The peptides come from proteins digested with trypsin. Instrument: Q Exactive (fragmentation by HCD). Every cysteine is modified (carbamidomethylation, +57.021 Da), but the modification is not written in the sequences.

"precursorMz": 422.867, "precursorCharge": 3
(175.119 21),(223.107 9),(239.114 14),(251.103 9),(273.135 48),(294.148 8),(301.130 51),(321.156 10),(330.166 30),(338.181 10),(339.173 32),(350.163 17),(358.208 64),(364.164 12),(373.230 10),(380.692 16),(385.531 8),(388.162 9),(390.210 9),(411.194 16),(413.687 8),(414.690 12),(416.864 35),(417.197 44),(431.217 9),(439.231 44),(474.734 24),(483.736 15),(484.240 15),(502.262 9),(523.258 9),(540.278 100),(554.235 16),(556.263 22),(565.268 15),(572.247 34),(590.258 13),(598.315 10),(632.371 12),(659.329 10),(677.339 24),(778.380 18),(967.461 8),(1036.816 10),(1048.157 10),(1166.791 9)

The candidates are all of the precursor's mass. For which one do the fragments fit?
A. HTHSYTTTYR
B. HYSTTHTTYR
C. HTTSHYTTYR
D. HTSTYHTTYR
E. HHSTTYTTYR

HYSTTHTTYR, option B. Matches among the b and y ions: 8 for A, 14 for B, 8 for C, 11 for D and 7 for E.

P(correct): 99%
Interpreted peaks:
- 175.119: y1
- 223.107: int YS-28
- 239.114: int TH
- 251.103: int YS
- 273.135: a2
- 301.130: b2
- 321.156: y2-17
- 330.166: y5-18^2
- 338.181: y2
- 339.173: y5^2
- 364.164: b6^2
- 380.692: y6-18^2
- 388.162: b3
- 414.690: b7^2
- 416.864: p-18^3
- 417.197: p-18^3 isotope
- 431.217: y7-18^2
- 439.231: y3
- 474.734: y8-18^2
- 483.736: y8^2
- 484.240: y8^2 isotope
- 540.278: y4
- 556.263: y9-18^2
- 565.268: y9^2
- 572.247: b5-18
- 590.258: b5
- 659.329: y5-18
- 677.339: y5
- 778.380: y6